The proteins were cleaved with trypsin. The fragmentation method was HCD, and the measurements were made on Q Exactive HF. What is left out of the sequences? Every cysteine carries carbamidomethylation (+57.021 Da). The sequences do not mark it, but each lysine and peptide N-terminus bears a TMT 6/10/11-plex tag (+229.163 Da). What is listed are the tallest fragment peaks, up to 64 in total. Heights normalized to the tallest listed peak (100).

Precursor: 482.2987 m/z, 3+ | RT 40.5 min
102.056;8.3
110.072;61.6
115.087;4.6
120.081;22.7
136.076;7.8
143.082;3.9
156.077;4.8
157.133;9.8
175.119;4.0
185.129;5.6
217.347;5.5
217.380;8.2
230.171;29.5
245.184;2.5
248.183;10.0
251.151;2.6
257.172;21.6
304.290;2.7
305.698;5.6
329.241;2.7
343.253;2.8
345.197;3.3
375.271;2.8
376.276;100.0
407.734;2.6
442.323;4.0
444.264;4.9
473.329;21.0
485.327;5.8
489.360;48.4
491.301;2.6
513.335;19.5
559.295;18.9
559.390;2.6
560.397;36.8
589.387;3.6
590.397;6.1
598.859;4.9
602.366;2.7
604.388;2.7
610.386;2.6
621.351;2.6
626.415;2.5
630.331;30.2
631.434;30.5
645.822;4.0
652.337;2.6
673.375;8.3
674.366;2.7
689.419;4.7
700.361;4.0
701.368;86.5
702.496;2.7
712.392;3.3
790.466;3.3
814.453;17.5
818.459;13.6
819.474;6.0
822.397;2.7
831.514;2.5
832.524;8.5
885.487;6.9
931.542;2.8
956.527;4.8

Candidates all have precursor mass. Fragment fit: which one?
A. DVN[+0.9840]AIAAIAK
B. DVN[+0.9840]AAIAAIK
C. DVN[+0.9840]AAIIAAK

Result: B, DVN[+0.9840]AAIAAIK. Matched ions (b and y): 9 for A, 13 for B and 8 for C.

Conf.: 0.99
Explained peaks: y1 at 376.28, y2 at 489.36, y2(2+) at 245.18, y3 at 560.40, y4 at 631.43, b1 at 345.20, b2 at 444.26, b3 at 559.30, b4 at 630.33, b5 at 701.37, b6 at 814.45, b7 at 885.49, b8 at 956.53, a5 at 673.38, int(AA-28) at 115.09, int(AA) at 143.08, int(AI-28) at 157.13, int(AI) at 185.13, whole tag at 230.17